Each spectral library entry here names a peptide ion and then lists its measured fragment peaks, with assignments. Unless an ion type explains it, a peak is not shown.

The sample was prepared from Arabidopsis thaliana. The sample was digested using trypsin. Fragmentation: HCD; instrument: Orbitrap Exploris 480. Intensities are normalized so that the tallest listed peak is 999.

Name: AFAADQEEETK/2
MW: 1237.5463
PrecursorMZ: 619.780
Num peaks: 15
120.080 756 imm F
129.102 171 y1-H2O
147.113 86 y1
191.117 999 a2
219.113 610 b2
244.092 71 internal-DQ
248.159 74 y2
290.149 202 b3
359.191 137 y3-H2O
506.241 71 y4
746.322 105 y6-NH3
763.345 139 y6
878.375 247 y7
949.415 362 y8
1020.447 402 y9
Reliability: 99%